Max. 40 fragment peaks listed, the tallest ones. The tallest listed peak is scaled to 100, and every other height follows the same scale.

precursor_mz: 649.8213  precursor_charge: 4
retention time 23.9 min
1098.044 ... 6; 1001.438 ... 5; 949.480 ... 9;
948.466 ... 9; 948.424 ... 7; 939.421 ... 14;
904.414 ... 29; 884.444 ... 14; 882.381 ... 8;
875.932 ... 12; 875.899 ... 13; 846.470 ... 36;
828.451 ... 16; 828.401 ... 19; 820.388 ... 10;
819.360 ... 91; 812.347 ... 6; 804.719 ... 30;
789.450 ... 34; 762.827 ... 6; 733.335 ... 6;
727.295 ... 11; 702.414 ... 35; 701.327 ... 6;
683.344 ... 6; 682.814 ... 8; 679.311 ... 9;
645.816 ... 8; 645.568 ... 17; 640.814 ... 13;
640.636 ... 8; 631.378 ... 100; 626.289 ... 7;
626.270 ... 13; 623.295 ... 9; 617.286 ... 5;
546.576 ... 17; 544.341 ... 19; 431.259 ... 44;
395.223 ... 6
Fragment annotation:
- 431.259: y4
- 544.341: y5
- 631.378: y6
- 702.414: y7
- 789.450: y8
- 395.223: y8^2
- 846.470: y9
- 884.444: y18^2
- 948.466: y19^2
- 1098.044: y22^2
- 701.327: b7
- 828.451: y9-H2O
- 875.932: y18-NH3^2
- 812.347: b8-NH3
- 645.568: precursor-NH3^4
- 645.816: precursor-NH3^4 iso1
Possible peptides: {"IAGC(+57.02)EAVQGDIVITGDLGSASIANVK + a calcium ion in place of two protons (+37.947 Da) (site open)": 0.40, "none of these": 0.60}
Measured neutral mass: 2595.256 Da

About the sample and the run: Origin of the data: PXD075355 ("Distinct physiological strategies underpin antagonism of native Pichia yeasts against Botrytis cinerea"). Organisms in this study: Pichia kudriavzevii and Pichia kluyveri. The sample: material: cells from culture; treatment: mono-culture. Cleavage enzyme: trypsin. Instrument used: timsTOF Pro.